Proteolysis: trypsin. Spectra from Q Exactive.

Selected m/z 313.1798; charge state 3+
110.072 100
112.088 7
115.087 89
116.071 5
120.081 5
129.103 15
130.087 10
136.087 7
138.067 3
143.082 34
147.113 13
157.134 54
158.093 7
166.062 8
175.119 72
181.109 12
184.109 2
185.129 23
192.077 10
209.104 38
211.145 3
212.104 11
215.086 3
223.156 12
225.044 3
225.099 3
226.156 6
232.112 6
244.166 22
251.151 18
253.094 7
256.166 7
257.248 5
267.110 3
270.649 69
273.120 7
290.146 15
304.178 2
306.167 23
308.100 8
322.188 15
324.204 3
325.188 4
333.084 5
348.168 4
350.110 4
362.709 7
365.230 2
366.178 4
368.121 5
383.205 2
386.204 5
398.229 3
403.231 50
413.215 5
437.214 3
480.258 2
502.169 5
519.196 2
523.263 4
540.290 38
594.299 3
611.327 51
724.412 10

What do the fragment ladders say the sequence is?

Since the precursor at m/z 313.1798 has charge 3+, its neutral mass is 936.518 Da.

y-ion ladder, read starting at the C-terminus, from H2O plus a proton (19.018):
y1 175.119: +156.101 = R
y2 290.146: +115.027 = D
y3 403.231: +113.085 = L/I
y4 540.290: +137.059 = H
y5 611.327: +71.037 = A
y6 724.412: +113.085 = L/I
Gap between the last y ion and the whole peptide (MH+): 213.11 = a mass that would fit G + R, or N + V

Putting the steps together: <213.11>LAHLDR. This is not a full sequence. Read L as L or I.

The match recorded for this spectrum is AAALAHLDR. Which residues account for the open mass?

AAA accounts for the 213.11 gap (calc. 213.111).
Its calculated mass is 936.514 Da, and the precursor gives 936.518.

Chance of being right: 99%
What each peak is:
  110.072 imm. H
  115.087 a2
  175.119 y1
  270.649 y4²⁺
  157.134 int. AL-CO
  611.327 y5
  403.231 y3
  540.290 y4
  209.104 int. AH
  143.082 b2
  306.167 y5²⁺
  185.129 int. AL
  251.151 int. HL
  322.188 int. LAH
  290.146 y2
  223.156 int. HL-CO
  181.109 int. AH-CO
  724.412 y6
  362.709 y6²⁺
  112.088 imm. R-NH3
  273.120 y2-NH3
  256.166 int. AAL
  158.093 y1-NH3
  386.204 y3-NH3
  523.263 y4-NH3
  366.178 int. HLD
  437.214 int. AHLD
  594.299 y5-NH3
  398.229 y7²⁺